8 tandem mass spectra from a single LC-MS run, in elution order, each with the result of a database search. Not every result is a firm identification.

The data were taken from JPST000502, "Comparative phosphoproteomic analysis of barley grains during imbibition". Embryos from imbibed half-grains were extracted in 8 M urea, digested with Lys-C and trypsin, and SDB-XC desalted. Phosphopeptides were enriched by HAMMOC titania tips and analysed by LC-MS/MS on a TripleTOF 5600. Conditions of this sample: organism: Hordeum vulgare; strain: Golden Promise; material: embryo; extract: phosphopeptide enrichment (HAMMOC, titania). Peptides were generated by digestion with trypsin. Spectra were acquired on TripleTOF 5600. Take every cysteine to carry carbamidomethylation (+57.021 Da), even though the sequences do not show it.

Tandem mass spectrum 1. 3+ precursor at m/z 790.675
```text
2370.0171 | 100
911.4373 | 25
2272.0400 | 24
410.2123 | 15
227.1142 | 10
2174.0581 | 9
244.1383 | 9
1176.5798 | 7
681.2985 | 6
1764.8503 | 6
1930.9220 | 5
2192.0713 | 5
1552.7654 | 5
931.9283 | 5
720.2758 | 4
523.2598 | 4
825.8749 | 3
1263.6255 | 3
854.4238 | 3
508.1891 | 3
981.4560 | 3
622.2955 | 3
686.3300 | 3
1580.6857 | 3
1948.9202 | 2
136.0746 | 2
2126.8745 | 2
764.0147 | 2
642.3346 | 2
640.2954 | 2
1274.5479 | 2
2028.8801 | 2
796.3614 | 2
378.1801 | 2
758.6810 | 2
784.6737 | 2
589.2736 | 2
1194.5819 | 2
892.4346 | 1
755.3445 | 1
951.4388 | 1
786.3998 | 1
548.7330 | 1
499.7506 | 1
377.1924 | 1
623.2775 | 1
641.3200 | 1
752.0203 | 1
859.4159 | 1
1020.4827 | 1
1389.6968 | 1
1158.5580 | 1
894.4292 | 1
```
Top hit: SRPS(ph)PDYGRPVS(ph)PQYGAYGR
Conf.: highly likely, 90%
Close rivals: none
Peak assignments: 2370.0171 (precursor), 911.4373 (y8), 410.2123 (b4-H3PO4), 227.1142 (b2-NH3), 244.1383 (b2), 1176.5798 (y11-H3PO4), 681.2985 (b12-H3PO4++), 1764.8503 (y16-H3PO4), 1552.7654 (y14-H3PO4), 931.9283 (y16++), 720.2758 (b6), 523.2598 (y5), 825.8749 (y14++), 508.1891 (b4), 622.2955 (b6-H3PO4), 686.3300 (y6), 136.0746 (immonium Y), 2126.8745 (y18), 1274.5479 (y11), 2028.8801 (y18-H3PO4), 378.1801 (y3-NH3), 784.6737 (precursor-H2O+++), 589.2736 (int. PDYGR), 1194.5819 (b11-H3PO4), 548.7330 (b9++), 499.7506 (b9-H3PO4++), 377.1924 (y3-H2O), 1389.6968 (y13-H3PO4)

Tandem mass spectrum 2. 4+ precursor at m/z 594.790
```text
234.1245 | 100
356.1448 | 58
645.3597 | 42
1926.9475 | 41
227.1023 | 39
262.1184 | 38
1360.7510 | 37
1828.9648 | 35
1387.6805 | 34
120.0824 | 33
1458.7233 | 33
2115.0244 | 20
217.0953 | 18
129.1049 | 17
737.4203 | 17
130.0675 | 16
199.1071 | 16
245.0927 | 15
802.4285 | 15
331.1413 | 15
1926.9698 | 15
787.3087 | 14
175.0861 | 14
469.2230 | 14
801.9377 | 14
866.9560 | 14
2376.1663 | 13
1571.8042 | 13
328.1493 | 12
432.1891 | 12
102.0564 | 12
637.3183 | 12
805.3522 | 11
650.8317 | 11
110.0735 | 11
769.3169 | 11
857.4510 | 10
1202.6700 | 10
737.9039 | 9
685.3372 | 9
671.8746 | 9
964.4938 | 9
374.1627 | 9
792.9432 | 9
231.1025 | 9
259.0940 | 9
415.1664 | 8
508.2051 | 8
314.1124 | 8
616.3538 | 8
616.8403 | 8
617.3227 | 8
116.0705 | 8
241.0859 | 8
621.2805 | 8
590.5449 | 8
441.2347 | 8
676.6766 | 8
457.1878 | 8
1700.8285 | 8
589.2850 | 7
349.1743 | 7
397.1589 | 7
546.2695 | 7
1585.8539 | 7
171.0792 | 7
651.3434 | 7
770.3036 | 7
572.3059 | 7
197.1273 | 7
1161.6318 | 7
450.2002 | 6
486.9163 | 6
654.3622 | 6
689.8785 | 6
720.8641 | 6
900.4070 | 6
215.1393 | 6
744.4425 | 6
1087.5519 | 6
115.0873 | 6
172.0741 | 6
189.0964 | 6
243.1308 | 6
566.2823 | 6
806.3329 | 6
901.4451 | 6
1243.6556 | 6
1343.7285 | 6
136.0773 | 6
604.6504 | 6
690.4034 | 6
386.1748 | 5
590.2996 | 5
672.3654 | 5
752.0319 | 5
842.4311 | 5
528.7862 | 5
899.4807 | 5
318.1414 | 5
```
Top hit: NFSTPEEIASGTSGRPRS(ph)FKK
Conf.: highly likely, 90%
Close rivals: none
Peak assignments: 234.1245 (a2), 356.1448 (int. PEE), 645.3597 (y12-H3PO4++), 1926.9475 (y17), 227.1023 (int. PE), 262.1184 (b2), 1360.7510 (y13-H3PO4), 1828.9648 (y17-H3PO4), 1387.6805 (y12), 120.0824 (immonium F), 1458.7233 (y13), 2115.0244 (y19), 737.4203 (y14-H3PO4++), 199.1071 (int. TP), 245.0927 (b2-NH3), 331.1413 (b3-H2O), 801.9377 (y15-H3PO4++), 1571.8042 (y14), 328.1493 (int. TPE), 432.1891 (b4-H2O), 102.0564 (immonium E), 805.3522 (b7), 650.8317 (y11++), 1202.6700 (y11-H3PO4), 685.3372 (y12-H2O++), 259.0940 (int. EE), 676.6766 (y18+++), 1700.8285 (y15), 589.2850 (y4), 450.2002 (b4), 486.9163 (y13+++), 720.8641 (y13-H2O++), 900.4070 (b8-H2O), 744.4425 (y6-H3PO4), 566.2823 (y20++++), 842.4311 (y6)

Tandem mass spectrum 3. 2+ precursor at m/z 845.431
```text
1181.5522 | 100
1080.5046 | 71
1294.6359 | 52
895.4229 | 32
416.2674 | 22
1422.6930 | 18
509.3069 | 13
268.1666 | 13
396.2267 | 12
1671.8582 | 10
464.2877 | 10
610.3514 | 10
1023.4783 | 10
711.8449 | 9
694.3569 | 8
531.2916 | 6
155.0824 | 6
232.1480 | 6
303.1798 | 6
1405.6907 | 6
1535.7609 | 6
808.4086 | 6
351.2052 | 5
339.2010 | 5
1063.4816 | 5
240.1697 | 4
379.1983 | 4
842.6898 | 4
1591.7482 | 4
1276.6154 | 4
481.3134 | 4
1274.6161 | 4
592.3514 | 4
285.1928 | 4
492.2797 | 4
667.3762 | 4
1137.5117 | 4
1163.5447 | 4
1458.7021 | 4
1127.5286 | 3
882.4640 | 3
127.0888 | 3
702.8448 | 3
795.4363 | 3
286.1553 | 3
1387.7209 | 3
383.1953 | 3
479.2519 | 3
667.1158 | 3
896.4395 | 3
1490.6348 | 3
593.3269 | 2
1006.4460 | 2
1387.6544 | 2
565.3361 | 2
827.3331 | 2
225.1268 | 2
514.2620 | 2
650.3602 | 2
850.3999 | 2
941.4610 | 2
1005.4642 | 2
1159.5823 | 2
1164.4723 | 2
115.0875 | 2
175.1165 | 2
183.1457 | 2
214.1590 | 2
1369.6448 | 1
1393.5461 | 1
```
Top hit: GPIQLTGQSNYDLAGR
Conf.: almost certain, 99%
Close rivals: none
Peak assignments: 1181.5522 (y11), 1080.5046 (y10), 1294.6359 (y12), 895.4229 (y8), 416.2674 (y4), 1422.6930 (y13), 509.3069 (b5), 268.1666 (b3), 396.2267 (b4), 610.3514 (b6), 1023.4783 (y9), 711.8449 (y13++), 694.3569 (y6), 531.2916 (y5), 155.0824 (b2), 303.1798 (y3), 1405.6907 (y13-NH3), 1535.7609 (y14), 808.4086 (y7), 339.2010 (int. PIQ), 1063.4816 (y10-NH3), 240.1697 (a3), 379.1983 (b4-NH3), 1276.6154 (y12-H2O), 481.3134 (a5), 1274.6161 (b12), 592.3514 (b6-H2O), 492.2797 (b5-NH3), 667.3762 (b7), 1163.5447 (y11-H2O), 1458.7021 (b14), 882.4640 (b9), 127.0888 (a2), 702.8448 (y13-H2O++), 795.4363 (b8), 286.1553 (y3-NH3), 593.3269 (b6-NH3), 1006.4460 (y9-NH3), 514.2620 (y5-NH3), 650.3602 (b7-NH3), 1005.4642 (y9-H2O), 1159.5823 (b11), 175.1165 (y1)

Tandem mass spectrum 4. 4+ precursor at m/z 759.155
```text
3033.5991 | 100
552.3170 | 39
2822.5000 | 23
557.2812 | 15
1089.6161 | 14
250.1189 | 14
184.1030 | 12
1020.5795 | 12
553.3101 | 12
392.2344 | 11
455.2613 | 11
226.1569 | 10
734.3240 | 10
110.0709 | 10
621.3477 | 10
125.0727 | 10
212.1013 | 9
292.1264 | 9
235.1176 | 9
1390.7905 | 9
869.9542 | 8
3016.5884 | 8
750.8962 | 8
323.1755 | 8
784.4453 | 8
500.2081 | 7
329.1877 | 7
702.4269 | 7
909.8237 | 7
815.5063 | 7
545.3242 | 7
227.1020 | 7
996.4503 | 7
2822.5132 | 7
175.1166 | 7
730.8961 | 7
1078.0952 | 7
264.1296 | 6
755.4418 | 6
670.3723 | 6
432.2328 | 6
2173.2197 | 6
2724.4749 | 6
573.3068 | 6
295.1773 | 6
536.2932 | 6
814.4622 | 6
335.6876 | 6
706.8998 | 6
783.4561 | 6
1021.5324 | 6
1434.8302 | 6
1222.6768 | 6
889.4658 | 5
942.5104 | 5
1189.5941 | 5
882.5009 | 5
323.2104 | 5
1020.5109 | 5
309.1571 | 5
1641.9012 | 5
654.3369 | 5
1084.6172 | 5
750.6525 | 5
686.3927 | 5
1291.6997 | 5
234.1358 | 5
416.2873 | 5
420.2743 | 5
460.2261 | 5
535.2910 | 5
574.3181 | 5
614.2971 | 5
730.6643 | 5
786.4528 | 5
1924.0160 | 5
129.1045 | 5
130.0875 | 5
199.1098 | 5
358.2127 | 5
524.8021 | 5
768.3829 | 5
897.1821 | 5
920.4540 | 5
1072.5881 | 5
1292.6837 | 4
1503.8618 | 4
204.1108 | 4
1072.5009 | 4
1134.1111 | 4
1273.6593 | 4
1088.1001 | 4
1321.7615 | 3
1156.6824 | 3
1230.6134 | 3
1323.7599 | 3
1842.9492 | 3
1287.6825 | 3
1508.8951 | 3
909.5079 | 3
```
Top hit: NPPPGAPHLIVTTPEIEGLRPKS(ph)PPPKN
Conf.: more likely than not, 75%
Close rivals: NPPPGAPHLIVTT(ph)PEIEGLRPKSPPPKN (less likely, 10%); other (less likely, 15%)
Peak assignments, assuming the first: 3033.5991 (precursor), 552.3170 (y5), 2822.5000 (y26), 557.2812 (int. PPGAPH), 455.2613 (y4), 110.0709 (immonium H), 621.3477 (y6-H3PO4), 212.1013 (b2), 292.1264 (b3-NH3), 869.9542 (y15++), 432.2328 (b9-H2O++), 2724.4749 (y26-H3PO4), 323.2104 (int. PPK), 1020.5109 (y18++), 309.1571 (b3), 1084.6172 (y20-H3PO4++), 535.2910 (y5-NH3), 614.2971 (b7-NH3), 358.2127 (y3), 768.3829 (b8), 920.4540 (y16++)

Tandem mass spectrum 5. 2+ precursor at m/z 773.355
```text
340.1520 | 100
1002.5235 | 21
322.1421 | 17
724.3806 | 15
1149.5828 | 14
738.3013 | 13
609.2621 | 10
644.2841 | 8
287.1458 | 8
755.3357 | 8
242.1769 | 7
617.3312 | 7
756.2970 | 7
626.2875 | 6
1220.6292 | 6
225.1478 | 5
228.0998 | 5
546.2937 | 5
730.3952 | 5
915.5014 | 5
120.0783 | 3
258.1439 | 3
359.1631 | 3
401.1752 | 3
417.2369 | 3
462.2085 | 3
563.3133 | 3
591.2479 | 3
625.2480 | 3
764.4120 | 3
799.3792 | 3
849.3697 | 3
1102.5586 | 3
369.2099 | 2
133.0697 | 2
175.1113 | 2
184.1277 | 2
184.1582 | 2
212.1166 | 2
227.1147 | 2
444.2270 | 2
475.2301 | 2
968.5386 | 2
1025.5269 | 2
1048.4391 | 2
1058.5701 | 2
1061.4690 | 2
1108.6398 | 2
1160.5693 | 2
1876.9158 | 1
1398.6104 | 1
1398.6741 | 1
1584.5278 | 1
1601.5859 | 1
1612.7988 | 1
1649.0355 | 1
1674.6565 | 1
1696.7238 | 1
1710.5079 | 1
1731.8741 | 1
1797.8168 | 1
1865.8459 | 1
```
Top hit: S(ph)ASAFSGQLAELER
Conf.: about even, 60%
Close rivals: SAS(ph)AFSGQLAELER (less likely, 25%)
Peak assignments, assuming the first: 1002.5235 (y9), 1149.5828 (y10), 617.3312 (y5), 1220.6292 (y11), 228.0998 (b3-H3PO4), 546.2937 (y4), 730.3952 (y6), 915.5014 (y8), 120.0783 (immonium F)

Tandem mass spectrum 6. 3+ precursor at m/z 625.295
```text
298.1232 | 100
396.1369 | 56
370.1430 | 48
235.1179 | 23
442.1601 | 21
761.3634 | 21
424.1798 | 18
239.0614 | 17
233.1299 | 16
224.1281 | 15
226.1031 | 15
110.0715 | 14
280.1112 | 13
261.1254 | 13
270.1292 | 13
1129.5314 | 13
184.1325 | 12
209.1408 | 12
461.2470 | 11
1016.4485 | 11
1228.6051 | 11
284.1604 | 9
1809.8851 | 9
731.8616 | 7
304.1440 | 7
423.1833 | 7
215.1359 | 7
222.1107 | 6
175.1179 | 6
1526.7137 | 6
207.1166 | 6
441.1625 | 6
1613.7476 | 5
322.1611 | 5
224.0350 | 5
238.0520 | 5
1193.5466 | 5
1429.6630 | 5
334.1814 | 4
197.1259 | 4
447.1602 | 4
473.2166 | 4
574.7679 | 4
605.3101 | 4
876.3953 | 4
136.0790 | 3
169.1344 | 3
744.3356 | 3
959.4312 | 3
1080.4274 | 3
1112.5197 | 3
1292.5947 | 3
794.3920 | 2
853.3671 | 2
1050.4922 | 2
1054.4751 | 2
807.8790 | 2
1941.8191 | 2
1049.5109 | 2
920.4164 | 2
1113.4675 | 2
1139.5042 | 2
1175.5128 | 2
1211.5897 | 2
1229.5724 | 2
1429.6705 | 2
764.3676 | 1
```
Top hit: M(ox)LSPHVLGM(ox)DHYNTAR
Conf.: almost certain, 99%
Close rivals: none
Peak assignments: 761.3634 (y6), 233.1299 (a2), 110.0715 (immonium H), 261.1254 (b2), 1129.5314 (y10-CH4SO), 461.2470 (y4), 1016.4485 (y9-CH4SO), 1228.6051 (y11-CH4SO), 284.1604 (b3-CH4SO), 304.1440 (y5-NH3++), 175.1179 (y1), 1526.7137 (y13), 1613.7476 (y14), 1193.5466 (y10), 1429.6630 (y12), 876.3953 (y7), 744.3356 (y6-NH3), 959.4312 (y8-CH4SO), 1292.5947 (y11), 1049.5109 (b10-CH4SO), 1175.5128 (y10-H2O)

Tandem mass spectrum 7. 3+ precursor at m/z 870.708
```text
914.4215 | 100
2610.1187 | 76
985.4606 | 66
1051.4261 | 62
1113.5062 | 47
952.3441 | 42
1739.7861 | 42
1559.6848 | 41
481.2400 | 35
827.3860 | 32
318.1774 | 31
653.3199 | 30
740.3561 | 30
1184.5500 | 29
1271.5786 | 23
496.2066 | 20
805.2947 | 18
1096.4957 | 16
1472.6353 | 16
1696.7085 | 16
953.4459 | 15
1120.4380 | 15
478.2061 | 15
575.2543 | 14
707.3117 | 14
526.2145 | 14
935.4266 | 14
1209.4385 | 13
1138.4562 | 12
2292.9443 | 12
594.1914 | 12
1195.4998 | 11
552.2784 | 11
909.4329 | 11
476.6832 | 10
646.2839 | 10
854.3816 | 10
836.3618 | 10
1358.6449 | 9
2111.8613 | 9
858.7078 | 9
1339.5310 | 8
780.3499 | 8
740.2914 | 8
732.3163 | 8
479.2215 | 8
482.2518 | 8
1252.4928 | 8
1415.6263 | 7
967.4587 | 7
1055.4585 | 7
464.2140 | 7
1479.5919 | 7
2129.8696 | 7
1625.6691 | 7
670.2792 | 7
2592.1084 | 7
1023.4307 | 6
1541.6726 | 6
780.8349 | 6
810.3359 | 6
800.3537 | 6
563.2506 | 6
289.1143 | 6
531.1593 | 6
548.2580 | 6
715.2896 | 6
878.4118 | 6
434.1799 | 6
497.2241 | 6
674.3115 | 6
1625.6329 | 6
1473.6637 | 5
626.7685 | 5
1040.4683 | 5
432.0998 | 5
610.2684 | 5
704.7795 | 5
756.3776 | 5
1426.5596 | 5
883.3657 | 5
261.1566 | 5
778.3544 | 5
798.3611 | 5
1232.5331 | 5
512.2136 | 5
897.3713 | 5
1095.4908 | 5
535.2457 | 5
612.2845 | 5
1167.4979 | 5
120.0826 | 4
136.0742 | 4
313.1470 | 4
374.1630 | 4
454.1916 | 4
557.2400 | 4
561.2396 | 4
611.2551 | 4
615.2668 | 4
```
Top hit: HSTST(ph)PNFVSGGSSAQASSSTAYGNK
Conf.: less likely, 35%
Close rivals: HS(ph)TSTPNFVSGGSSAQASSSTAYGNK (less likely, 30%); HSTS(ph)TPNFVSGGSSAQASSSTAYGNK (less likely, 20%); HST(ph)STPNFVSGGSSAQASSSTAYGNK (less likely, 10%)
Peak assignments, assuming the first: 914.4215 (y9), 2610.1187 (precursor), 985.4606 (y10), 1051.4261 (b9), 1113.5062 (y11), 952.3441 (b8), 1559.6848 (y17), 481.2400 (y4), 827.3860 (y8), 318.1774 (y3), 653.3199 (y6), 740.3561 (y7), 1184.5500 (y12), 1271.5786 (y13), 496.2066 (b5-H3PO4), 805.2947 (b7), 1096.4957 (y11-NH3), 1472.6353 (y16), 1696.7085 (b17), 953.4459 (b9-H3PO4), 1120.4380 (b10-H2O), 707.3117 (b7-H3PO4), 526.2145 (b9++), 1138.4562 (b10), 2292.9443 (b23), 594.1914 (b5), 1195.4998 (b11), 552.2784 (y5), 476.6832 (b8++), 854.3816 (b8-H3PO4), 1358.6449 (y14), 2111.8613 (b22-H2O), 1339.5310 (b13), 780.3499 (y17++), 740.2914 (b15-H2O++), 1252.4928 (b12), 1415.6263 (y15), 967.4587 (y10-H2O), 464.2140 (y4-NH3), 1479.5919 (b15-H2O), 2129.8696 (b22), 1625.6691 (b16), 670.2792 (b13++), 1023.4307 (a9), 1541.6726 (y17-H2O), 289.1143 (int. SGGS), 548.2580 (y11-H2O++), 1040.4683 (b10-H3PO4), 704.7795 (b14-H2O++), 1426.5596 (b14), 883.3657 (b18-H2O++), 261.1566 (y2), 1095.4908 (y11-H2O), 535.2457 (y5-NH3), 120.0826 (immonium F), 136.0742 (immonium Y)

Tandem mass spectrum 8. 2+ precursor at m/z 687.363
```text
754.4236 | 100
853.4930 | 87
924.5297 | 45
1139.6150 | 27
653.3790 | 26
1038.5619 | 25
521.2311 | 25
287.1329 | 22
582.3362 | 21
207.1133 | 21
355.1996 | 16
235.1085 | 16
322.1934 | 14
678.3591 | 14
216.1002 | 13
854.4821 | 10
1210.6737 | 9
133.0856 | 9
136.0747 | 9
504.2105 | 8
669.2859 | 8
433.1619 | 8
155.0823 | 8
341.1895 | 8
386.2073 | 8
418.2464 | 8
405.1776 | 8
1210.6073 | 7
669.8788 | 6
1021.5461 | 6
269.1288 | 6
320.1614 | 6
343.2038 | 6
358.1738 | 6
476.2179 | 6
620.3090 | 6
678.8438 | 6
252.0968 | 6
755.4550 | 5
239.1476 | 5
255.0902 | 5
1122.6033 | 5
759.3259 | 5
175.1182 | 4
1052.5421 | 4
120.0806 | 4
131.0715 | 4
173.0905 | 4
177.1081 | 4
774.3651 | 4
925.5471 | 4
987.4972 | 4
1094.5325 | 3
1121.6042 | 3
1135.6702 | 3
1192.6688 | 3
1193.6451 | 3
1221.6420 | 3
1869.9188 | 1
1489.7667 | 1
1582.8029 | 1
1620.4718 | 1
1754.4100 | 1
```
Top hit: YATNAVTAFIFR
Conf.: almost certain, 99%
Close rivals: none
Peak assignments: 754.4236 (y6), 853.4930 (y7), 924.5297 (y8), 1139.6150 (y10), 653.3790 (y5), 1038.5619 (y9), 521.2311 (b5), 287.1329 (int. ATN), 582.3362 (y4), 207.1133 (a2), 235.1085 (b2), 322.1934 (y2), 678.3591 (precursor-H2O++), 1210.6737 (y11), 136.0747 (immonium Y), 504.2105 (b5-NH3), 155.0823 (int. AT-H2O), 418.2464 (y3-NH3), 1021.5461 (y9-NH3), 320.1614 (int. TAF), 358.1738 (int. ATNA), 620.3090 (b6), 678.8438 (precursor-NH3++), 1122.6033 (y10-NH3), 175.1182 (y1), 1052.5421 (b10), 120.0806 (immonium F), 173.0905 (int. AT), 774.3651 (b8-H2O), 1121.6042 (y10-H2O), 1192.6688 (y11-H2O), 1193.6451 (y11-NH3)